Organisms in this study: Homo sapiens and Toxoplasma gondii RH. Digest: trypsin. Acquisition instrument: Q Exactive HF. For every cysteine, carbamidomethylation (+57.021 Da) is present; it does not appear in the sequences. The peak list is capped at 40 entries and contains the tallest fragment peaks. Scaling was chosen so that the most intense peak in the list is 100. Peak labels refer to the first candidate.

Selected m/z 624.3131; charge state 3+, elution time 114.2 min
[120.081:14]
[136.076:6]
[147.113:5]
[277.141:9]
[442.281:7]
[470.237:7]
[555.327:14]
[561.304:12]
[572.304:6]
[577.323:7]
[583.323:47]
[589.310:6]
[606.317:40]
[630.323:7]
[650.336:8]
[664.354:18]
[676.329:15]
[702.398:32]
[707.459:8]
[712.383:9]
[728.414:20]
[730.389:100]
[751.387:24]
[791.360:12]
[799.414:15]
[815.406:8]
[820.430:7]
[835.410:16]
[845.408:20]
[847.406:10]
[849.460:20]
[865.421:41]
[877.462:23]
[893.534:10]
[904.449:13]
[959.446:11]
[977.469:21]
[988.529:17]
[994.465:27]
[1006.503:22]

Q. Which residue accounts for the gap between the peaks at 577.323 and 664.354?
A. The gap comes to 87.031. The residue that fits is serine (S), residue mass 87.032.

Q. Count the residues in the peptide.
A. It has 16 residues.

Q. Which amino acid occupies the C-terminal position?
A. Lysine (K)

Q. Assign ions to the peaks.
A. y1 +K (147.11), y5 (577.32), y6 +S (664.35), y7 +S (751.39), y8 +N (865.42), y9 +E (994.47), b4 (470.24), b5 +L (583.32), b6 +F (730.39), b7 +F (877.46), b8 +E (1006.50), b6-H2O (712.38), a5 (555.33), a6 (702.40), a7 (849.46), imm. F (120.08)

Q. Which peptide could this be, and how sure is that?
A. RDPTLFFENSSSETIK (0.99)

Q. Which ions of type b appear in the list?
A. b4, b5, b6, b7 and b8.

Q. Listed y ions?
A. y1, y5, y6, y7, y8 and y9.